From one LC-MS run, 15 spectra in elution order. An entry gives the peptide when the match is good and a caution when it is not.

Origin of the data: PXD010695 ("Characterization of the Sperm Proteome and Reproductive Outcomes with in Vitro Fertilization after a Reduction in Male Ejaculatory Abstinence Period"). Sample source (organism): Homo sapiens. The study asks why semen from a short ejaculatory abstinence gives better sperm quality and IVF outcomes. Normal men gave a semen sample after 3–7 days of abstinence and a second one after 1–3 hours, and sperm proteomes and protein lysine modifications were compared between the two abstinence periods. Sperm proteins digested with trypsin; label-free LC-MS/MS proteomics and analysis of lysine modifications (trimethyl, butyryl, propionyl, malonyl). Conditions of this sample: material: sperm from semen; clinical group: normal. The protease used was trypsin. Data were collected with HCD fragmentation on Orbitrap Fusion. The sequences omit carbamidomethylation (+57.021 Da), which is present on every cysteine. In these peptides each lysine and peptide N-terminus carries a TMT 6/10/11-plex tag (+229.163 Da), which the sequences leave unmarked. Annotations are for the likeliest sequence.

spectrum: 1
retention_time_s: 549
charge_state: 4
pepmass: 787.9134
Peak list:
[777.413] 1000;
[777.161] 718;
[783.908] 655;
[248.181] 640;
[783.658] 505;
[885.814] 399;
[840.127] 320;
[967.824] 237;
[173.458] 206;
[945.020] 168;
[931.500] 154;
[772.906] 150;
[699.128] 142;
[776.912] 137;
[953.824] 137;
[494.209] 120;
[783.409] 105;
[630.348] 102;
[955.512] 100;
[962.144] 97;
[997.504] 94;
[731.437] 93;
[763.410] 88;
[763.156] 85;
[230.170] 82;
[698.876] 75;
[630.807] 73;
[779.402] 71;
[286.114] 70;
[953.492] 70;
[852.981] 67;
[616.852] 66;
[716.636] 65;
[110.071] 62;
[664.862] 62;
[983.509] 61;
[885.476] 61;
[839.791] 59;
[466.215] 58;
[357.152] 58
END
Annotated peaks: none
Sequence: none found

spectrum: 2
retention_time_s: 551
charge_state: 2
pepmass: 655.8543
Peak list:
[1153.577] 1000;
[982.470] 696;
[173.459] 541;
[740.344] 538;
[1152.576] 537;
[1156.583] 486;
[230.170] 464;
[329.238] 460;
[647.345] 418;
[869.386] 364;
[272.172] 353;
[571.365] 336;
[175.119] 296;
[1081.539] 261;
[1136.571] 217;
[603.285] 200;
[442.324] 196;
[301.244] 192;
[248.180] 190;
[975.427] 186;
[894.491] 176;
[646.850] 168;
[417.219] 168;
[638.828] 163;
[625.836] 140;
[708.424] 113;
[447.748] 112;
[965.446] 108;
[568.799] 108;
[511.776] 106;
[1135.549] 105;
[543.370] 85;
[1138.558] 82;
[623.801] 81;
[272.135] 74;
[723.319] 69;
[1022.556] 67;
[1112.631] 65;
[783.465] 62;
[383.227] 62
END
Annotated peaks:
- y1, 175.119
- y3, 417.219
- y5, 603.285
- y6, 740.344
- y7, 869.386
- y8, 982.470
- b1, 329.238
- b2, 442.324
- b3, 571.365
- b4, 708.424
- b5^2+, 383.227
- b6, 894.491
- b6^2+, 447.748
- b7, 1022.556
- b7^2+, 511.776
- b8^2+, 568.799
- y2-17, 272.135
- y6-17, 723.319
- y8-17, 965.446
- a1, 301.244
- a3, 543.370
- parent-18^2+, 646.850
- parent-17^2+, 647.345
- tag ion, 230.170
Sequence: VIEHGEQNR
Est. probability: 0.99
Lower-ranked matches: none
Chemical formula: C52[13C]4H92N17[15N]O18
Precursor mass error: -0.1 ppm
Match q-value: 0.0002
Organism: Homo sapiens
Residues the ladder does not order: none

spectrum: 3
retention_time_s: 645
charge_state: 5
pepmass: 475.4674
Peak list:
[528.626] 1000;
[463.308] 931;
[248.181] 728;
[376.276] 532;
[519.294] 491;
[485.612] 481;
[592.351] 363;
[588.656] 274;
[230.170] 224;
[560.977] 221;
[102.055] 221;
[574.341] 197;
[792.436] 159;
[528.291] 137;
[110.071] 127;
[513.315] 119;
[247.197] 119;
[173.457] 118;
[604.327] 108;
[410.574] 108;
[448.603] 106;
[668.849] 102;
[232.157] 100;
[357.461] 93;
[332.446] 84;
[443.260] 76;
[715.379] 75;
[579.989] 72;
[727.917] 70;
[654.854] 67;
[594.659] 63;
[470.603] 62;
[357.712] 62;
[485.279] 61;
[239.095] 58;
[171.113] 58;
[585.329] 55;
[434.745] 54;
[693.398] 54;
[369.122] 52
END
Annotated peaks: none
Sequence: unidentified

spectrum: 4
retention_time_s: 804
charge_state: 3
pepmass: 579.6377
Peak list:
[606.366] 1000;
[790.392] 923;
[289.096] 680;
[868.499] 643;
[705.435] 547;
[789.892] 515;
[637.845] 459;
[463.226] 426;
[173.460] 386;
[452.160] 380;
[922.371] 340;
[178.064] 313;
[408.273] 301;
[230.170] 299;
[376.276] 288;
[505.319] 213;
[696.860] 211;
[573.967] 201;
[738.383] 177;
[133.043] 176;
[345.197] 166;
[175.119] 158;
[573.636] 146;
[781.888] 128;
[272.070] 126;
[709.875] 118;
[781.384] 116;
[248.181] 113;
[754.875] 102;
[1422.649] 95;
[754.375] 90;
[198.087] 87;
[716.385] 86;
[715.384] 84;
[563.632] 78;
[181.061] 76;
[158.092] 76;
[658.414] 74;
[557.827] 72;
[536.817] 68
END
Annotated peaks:
- y1, 175.119
- y5, 463.226
- y9, 922.371
- y11^2+, 696.860
- b1, 345.197
- b3^2+, 408.273
- b5^2+, 536.817
- b7^2+, 637.845
- b9^2+, 709.875
- b10^2+, 738.383
- y1-17, 158.092
- parent-18^3+, 573.636
- parent-17^3+, 573.967
- C(cam) immonium, 133.043
- tag ion, 230.170
Sequence: DLKPCSDGSGSR
Est. probability: 0.99
Lower-ranked matches: none
Chemical formula: C65[13C]8H123N19[15N]2O25S
Precursor mass error: -0.9 ppm
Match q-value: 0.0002
Organism: Homo sapiens
Residues the ladder does not order: L2-K3, P4-C5, S6-D7, G8-S9

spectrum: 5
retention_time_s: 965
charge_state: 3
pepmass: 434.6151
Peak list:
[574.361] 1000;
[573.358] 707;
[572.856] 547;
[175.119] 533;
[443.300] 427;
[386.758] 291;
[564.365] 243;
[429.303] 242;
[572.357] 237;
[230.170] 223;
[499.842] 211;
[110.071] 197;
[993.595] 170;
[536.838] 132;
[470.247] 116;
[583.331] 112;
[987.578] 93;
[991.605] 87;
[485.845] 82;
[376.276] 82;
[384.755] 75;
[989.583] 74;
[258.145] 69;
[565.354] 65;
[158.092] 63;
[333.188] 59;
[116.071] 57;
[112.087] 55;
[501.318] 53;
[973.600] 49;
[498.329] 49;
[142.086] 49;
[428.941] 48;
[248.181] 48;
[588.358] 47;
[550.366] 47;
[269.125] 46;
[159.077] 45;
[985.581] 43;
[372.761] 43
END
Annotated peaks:
- y1, 175.119
- y6^2+, 501.318
- b3^2+, 386.758
- b4^2+, 443.300
- b5^2+, 499.842
- b6^2+, 564.365
- y1-17, 158.092
- parent-17^3+, 428.941
- R-17 immonium, 112.087
- tag ion, 230.170
Sequence: AKNLIER
Est. probability: 0.98
Lower-ranked matches: none
Chemical formula: C52[13C]8H106N14[15N]2O15
Precursor mass error: +0.2 ppm
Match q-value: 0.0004
Organism: Homo sapiens
Residues the ladder does not order: K2-N3

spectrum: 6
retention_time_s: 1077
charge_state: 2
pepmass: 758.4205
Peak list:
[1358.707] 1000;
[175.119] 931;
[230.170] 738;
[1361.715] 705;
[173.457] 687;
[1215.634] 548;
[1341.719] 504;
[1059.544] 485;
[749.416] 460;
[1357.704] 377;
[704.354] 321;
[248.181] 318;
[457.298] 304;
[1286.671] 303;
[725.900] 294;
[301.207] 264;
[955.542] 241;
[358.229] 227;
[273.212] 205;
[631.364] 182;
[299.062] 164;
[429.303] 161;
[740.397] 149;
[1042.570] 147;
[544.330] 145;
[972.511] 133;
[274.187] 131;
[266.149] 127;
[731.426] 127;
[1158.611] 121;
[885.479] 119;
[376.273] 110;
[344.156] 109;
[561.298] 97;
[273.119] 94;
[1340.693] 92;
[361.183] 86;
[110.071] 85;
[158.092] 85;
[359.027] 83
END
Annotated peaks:
- y1, 175.119
- y3, 361.183
- y5, 561.298
- y8, 885.479
- y9, 972.511
- y10, 1059.544
- y11, 1158.611
- y12, 1215.634
- b1, 301.207
- b2, 358.229
- b3, 457.298
- b4, 544.330
- b5, 631.364
- b8, 955.542
- b9, 1042.570
- b12, 1341.719
- y1-17, 158.092
- y2-17, 273.119
- y3-17, 344.156
- y7-17, 740.397
- a1, 273.212
- a3, 429.303
- parent-18^2+, 749.416
- tag ion, 230.170
Sequence: AGVSSQPVSLADR
Est. probability: 0.99
Lower-ranked matches: none
Chemical formula: C61[13C]4H111N18[15N]O22
Precursor mass error: +0.6 ppm
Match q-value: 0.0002
Organism: Homo sapiens
Residues the ladder does not order: Q6-V8, A11-D12

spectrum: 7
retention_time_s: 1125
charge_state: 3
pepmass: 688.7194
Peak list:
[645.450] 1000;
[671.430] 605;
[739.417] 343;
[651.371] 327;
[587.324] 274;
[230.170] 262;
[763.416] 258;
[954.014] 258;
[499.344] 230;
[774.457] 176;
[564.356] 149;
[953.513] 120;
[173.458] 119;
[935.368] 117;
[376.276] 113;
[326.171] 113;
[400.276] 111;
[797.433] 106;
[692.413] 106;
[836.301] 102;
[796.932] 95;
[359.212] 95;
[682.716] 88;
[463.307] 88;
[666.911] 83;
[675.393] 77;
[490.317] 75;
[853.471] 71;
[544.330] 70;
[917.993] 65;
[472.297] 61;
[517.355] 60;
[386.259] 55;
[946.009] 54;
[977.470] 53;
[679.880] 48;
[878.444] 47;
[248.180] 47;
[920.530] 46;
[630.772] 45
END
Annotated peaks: none
Sequence: no peptide assigned

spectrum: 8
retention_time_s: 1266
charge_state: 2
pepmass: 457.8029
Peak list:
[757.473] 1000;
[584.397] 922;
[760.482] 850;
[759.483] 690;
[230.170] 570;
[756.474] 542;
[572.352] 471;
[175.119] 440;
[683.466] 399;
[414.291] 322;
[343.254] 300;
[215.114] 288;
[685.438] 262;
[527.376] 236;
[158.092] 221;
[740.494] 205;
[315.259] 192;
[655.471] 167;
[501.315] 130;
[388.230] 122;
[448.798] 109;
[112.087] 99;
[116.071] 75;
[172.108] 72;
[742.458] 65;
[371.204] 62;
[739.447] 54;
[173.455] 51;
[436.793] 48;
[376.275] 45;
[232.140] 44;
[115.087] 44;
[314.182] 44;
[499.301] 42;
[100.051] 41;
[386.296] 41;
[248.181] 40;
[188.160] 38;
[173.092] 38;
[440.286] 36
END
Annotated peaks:
- y1, 175.119
- y2, 232.140
- y4, 388.230
- y5, 501.315
- y6, 572.352
- b1, 343.254
- b2, 414.291
- b3, 527.376
- b4, 584.397
- b5, 683.466
- b6, 740.494
- y1-17, 158.092
- y2-17, 215.114
- y3-17, 314.182
- y4-17, 371.204
- a1, 315.259
- a2, 386.296
- a5, 655.471
- parent-18^2+, 448.798
- R-17 immonium, 112.087
- tag ion, 230.170
Sequence: LALGVGR
Est. probability: 0.99
Lower-ranked matches: none
Chemical formula: C38[13C]4H76N11[15N]O10
Precursor mass error: +0.1 ppm
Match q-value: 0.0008
Residues the ladder does not order: none

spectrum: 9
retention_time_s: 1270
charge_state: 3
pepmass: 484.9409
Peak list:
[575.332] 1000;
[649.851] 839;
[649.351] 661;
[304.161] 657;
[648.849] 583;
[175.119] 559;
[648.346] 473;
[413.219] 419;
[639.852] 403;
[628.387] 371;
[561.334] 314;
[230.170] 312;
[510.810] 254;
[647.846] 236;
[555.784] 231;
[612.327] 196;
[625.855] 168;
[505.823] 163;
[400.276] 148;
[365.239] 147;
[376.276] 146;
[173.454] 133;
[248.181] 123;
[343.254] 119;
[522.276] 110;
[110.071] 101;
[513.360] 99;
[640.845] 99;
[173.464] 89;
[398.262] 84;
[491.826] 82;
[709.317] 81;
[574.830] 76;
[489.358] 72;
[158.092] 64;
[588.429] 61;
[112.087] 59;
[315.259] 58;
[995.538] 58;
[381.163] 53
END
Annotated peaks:
- y1, 175.119
- y6^2+, 413.219
- y9^2+, 555.784
- b1, 343.254
- b2, 400.276
- b3, 513.360
- b4, 628.387
- y1-17, 158.092
- a1, 315.259
- R-17 immonium, 112.087
- tag ion, 230.170
Sequence: LGIDNFEFIR
Est. probability: 0.50
Lower-ranked matches: none

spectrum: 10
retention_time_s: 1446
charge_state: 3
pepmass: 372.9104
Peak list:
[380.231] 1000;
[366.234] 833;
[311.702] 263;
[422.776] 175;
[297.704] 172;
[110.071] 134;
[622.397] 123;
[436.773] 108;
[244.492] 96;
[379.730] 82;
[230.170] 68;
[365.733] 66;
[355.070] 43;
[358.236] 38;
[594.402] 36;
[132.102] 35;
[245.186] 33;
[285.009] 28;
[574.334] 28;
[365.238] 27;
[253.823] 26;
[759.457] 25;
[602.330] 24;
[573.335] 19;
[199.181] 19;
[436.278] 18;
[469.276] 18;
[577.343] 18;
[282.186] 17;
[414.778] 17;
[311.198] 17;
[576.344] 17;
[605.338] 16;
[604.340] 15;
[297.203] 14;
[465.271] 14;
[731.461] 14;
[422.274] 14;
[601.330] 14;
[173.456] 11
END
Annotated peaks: none
Sequence: no peptide assigned

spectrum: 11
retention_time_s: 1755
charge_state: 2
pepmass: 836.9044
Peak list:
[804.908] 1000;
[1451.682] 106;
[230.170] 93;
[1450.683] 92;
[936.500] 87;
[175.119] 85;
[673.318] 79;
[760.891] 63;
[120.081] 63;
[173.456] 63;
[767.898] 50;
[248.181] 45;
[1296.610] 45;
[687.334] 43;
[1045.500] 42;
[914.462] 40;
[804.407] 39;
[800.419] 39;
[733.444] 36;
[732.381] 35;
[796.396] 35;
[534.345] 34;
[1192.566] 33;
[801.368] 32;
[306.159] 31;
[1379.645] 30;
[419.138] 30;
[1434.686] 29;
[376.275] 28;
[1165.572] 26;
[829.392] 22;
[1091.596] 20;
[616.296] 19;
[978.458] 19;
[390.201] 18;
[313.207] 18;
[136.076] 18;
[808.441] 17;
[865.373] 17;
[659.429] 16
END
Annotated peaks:
- y1, 175.119
- y6, 808.441
- y7, 936.500
- y9, 1165.572
- y10, 1296.610
- b5, 865.373
- b6, 978.458
- b4-64, 673.318
- b6-64, 914.462
- b7-64, 1045.500
- b8-64, 1192.566
- parent-64^2+, 804.908
- F immonium, 120.081
- tag ion, 230.170
Sequence: M(ox)MNDQLMFLER
Est. probability: 0.90
Lower-ranked matches: none
Chemical formula: C68[13C]4H118N17[15N]O21S3
Precursor mass error: -2.6 ppm
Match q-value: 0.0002
Residues the ladder does not order: N3-D4, M7-E10

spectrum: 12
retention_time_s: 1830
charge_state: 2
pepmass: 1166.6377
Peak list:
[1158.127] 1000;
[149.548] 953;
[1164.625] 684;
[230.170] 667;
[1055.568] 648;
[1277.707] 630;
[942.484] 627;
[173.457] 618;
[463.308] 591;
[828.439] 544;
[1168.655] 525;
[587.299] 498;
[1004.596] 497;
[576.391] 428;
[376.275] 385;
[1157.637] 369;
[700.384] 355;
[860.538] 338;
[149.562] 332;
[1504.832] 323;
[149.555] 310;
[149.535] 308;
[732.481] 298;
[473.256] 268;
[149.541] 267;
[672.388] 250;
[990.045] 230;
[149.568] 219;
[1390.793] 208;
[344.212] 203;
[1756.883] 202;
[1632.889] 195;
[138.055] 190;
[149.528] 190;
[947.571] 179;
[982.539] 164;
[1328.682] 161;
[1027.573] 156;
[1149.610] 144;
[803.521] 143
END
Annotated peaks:
- y1, 376.275
- y2, 463.308
- y3, 576.391
- y5, 732.481
- y6, 803.521
- y7, 860.538
- y8, 947.571
- y9, 1004.596
- y10, 1164.625
- y11, 1277.707
- y12, 1390.793
- y13, 1504.832
- y14, 1632.889
- b1, 344.212
- b2, 473.256
- b3, 587.299
- b4, 700.384
- b5, 828.439
- b6, 942.484
- b7, 1055.568
- b8, 1168.655
- b9, 1328.682
- b15, 1756.883
- a4, 672.388
- a7, 1027.573
- parent-18^2+, 1157.637
- parent-17^2+, 1158.127
- tag ion, 230.170
Sequence: NENLQNLLCGSGAGVISK
Est. probability: 0.99
Lower-ranked matches: none
Chemical formula: C93[13C]8H172N26[15N]2O32S
Precursor mass error: -0.6 ppm
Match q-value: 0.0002
Organism: Homo sapiens
Residues the ladder does not order: G14-V15

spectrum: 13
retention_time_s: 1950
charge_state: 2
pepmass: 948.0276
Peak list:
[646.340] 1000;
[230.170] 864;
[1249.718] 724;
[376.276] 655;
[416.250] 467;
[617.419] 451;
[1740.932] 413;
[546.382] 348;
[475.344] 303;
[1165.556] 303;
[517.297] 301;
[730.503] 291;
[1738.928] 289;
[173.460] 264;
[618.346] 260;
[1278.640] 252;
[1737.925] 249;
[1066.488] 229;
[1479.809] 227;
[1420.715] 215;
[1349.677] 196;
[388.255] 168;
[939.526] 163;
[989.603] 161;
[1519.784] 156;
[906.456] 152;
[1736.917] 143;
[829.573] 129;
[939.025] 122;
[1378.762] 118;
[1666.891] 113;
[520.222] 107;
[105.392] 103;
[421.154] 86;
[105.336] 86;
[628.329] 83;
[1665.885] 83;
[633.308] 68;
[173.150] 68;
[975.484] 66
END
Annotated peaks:
- y1, 376.276
- y2, 475.344
- y3, 546.382
- y4, 617.419
- y5, 730.503
- y6, 829.573
- y7, 989.603
- y9, 1249.718
- y10, 1378.762
- y11, 1479.809
- b1, 416.250
- b2, 517.297
- b3, 646.340
- b5, 906.456
- b6, 1066.488
- b7, 1165.556
- b8, 1278.640
- b9, 1349.677
- b10, 1420.715
- b11, 1519.784
- b3-18, 628.329
- a1, 388.255
- a3, 618.346
- parent-18^2+, 939.025
- int(PYC), 421.154
- int(PYCV), 520.222
- int(PYCVI), 633.308
- tag ion, 230.170
- parent-18^2+ isotope, 939.526
Sequence: WTEPYCVIAAVK
Est. probability: 0.99
Lower-ranked matches: none
Chemical formula: C83[13C]8H141N17[15N]2O22S
Precursor mass error: -1.2 ppm
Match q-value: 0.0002
Organism: Homo sapiens
Residues the ladder does not order: P4-Y5

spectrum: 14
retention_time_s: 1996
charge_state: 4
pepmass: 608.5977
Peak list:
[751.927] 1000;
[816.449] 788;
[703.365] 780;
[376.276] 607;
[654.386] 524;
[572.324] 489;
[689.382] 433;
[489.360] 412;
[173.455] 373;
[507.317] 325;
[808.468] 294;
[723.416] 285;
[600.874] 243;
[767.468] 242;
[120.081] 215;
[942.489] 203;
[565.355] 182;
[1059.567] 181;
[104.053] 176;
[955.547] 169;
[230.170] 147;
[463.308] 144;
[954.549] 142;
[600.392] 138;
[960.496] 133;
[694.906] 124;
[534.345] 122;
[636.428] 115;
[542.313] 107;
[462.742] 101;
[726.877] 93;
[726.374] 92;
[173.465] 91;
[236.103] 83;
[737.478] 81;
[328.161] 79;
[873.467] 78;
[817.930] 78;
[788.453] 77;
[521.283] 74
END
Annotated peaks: none
Sequence: unassigned
Part of the spectrum fits: TPNFPSSVLFMK (3+), giving y1 376.276, y2 507.317, b3 542.313, y3 654.386, b4 689.382, y4 767.468, b6 873.467, b7 960.496, b8 1059.567

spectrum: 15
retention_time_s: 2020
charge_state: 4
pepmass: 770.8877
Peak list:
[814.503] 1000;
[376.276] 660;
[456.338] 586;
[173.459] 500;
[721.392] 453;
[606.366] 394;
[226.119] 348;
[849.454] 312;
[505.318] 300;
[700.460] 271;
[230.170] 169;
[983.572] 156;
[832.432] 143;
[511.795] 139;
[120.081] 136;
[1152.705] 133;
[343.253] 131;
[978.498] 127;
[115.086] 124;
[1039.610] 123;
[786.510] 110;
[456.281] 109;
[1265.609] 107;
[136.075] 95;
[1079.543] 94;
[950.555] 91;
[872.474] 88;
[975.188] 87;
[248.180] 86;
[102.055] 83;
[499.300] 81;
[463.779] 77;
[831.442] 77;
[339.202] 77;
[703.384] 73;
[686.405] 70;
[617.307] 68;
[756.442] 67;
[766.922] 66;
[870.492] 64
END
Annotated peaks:
- y1, 376.276
- y2, 505.318
- y3, 606.366
- y4, 721.392
- y5, 849.454
- y6, 978.498
- y7, 1079.543
- y9, 1265.609
- b1, 343.253
- b2, 456.338
- b4, 700.460
- b5, 814.503
- b7, 1039.610
- b8, 1152.705
- y4-18, 703.384
- y5-18, 831.442
- y5-17, 832.432
- a5, 786.510
- int(PQ), 226.119
- int(PQL), 339.202
- E immonium, 102.055
- F immonium, 120.081
- tag ion, 230.170
Sequence: LLPFNPQLFQNNCGETEQDTEK
Est. probability: 0.99
Lower-ranked matches: none
Chemical formula: C129[13C]8H212N32[15N]2O44S
Precursor mass error: -3.6 ppm
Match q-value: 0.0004
Organism: Homo sapiens
Residues the ladder does not order: P3-F4, P6-Q7, F9-C13, G14-E15